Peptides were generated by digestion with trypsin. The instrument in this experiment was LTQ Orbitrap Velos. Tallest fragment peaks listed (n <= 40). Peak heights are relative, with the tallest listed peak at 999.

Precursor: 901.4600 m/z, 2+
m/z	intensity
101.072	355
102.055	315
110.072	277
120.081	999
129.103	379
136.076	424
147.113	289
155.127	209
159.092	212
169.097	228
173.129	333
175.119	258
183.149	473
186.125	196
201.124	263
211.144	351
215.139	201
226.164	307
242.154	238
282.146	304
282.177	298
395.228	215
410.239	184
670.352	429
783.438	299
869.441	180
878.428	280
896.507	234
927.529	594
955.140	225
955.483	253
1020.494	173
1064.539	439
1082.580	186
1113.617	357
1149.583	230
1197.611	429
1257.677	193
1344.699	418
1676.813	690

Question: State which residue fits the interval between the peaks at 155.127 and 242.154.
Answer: The difference is 87.027, which corresponds to serine (S), residue mass 87.032.

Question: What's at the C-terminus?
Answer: It is lysine (K).

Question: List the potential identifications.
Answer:
1. LSGEAFDWLLGEIESK(+8) - high, 99%

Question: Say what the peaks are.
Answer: 102.055 [E immonium] | 120.081 [F immonium] | 155.127 [y1] | 159.092 [W immonium] | 173.129 [a2] | 201.124 [b2] | 242.154 [y2] | 670.352 [y6] | 783.438 [y7] | 896.507 [y8] | 1082.580 [y9] | 1197.611 [y10] | 1344.699 [y11]

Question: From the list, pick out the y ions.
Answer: y1, y2, y6, y7, y8, y9, y10 and y11.

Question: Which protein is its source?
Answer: 3'-5' exoribonuclease (POLR2A, A0A8V0X8E6), residues 361 to 376.

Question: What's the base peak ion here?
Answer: The peak at m/z 120.081 is F immonium: the immonium ion of phenylalanine.

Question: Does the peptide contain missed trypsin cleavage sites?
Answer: No missed cleavages.